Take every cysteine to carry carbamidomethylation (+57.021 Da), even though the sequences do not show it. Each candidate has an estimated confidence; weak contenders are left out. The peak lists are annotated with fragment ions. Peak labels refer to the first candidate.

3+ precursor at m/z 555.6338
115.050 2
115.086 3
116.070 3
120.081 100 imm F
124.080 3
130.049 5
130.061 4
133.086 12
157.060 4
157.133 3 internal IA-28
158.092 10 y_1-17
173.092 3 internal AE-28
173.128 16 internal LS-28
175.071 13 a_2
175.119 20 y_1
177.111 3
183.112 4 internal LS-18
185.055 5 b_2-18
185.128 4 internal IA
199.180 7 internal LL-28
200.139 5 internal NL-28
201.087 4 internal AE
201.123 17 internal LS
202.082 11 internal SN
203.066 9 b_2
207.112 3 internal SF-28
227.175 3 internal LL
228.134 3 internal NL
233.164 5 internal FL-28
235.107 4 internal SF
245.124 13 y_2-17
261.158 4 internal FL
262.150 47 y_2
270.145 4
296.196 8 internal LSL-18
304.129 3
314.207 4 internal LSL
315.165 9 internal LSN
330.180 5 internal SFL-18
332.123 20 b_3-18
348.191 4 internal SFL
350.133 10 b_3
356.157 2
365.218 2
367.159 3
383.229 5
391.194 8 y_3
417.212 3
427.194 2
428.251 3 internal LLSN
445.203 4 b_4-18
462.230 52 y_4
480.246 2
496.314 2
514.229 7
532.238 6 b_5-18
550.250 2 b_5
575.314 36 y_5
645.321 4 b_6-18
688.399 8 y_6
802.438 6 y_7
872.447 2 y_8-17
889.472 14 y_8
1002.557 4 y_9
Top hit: DSFLSLLSNLIAESR (99%)
Elemental formula: C73H121N19O25
Intensity explained: 87%
Bond coverage: 12 of 14
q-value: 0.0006

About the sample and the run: The proteins underwent trypsin digestion. Fragmentation type: HCD.